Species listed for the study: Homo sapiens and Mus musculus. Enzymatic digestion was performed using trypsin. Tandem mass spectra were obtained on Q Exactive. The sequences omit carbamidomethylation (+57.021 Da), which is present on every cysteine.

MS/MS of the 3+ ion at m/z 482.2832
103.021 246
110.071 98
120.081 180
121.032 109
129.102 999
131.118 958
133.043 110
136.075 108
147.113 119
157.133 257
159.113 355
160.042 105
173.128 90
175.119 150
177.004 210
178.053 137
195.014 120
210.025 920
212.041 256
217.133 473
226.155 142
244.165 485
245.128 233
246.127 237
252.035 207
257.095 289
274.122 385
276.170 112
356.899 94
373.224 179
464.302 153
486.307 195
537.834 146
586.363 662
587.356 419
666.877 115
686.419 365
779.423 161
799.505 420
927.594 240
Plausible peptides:
1. LCPFKLVSQKPK [99%]
Modifications: only the fixed ones
Theoretical neutral mass: 1443.8272 Da
Explained intensity: 48%
Bond coverage: 8 of 11
Observed mass: 1443.828 Da
Matched peaks: 120.081 -> imm. F; 129.102 -> y1-H2O; 133.043 -> imm. C(cam); 147.113 -> y1; 226.155 -> y2-H2O; 244.165 -> y2; 246.127 -> a2; 274.122 -> b2; 373.224 -> internal-PFK; 464.302 -> y8^2; 486.307 -> internal-PFKL; 537.834 -> y9^2; 586.363 -> y10^2; 587.356 -> y5; 686.419 -> y6; 799.505 -> y7; 927.594 -> y8